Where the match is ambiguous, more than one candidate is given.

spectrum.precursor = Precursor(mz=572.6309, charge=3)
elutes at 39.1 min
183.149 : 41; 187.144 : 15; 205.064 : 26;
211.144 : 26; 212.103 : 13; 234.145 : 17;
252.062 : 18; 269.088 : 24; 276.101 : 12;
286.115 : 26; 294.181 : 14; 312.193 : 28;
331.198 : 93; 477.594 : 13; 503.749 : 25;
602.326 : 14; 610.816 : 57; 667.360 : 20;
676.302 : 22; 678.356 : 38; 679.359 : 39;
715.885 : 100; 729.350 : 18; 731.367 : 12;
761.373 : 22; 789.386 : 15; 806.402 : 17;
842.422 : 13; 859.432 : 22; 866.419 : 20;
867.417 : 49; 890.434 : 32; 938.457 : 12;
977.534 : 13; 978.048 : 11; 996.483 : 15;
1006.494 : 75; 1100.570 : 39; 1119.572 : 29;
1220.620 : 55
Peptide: NGNPITIFQERDPSK - almost certain
Modified residues: none; Elemental formula: C74H118N22O25; Calculated monoisotopic mass: 1714.8638 Da; Precursor mass error: +4.1 ppm; Bonds covered: 10 of 14; From protein: Glyceraldehyde-3-phosphate dehydrogenase (GAPDH, P04406); Position in protein: 70-84; Neutral mass: 1714.871 Da; Stretches of unproven order: N1-N3, R11-D12, S14-K15
Ion assignments:
715.89,y12++
331.20,y3
1006.49,y8
610.82,y10++
1220.62,y10
183.15,int PI-CO
1119.57,y9
312.19,int PIT
211.14,int PI
286.12,b3
503.75,y8++
269.09,b3-NH3
859.43,y7
667.36,y11++
234.15,y2
294.18,int PIT-H2O
602.33,y5
212.10,int NP
477.59,y12+++
731.37,y6

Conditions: Origin (species): Homo sapiens. Experimental condition: run type: fraction series; material: cell lysate tryptic digest; method: 2D SCX-RP UHPLC-MS/MS, short gradients; fraction: SCX 50 mM salt step. Fragmented by HCD.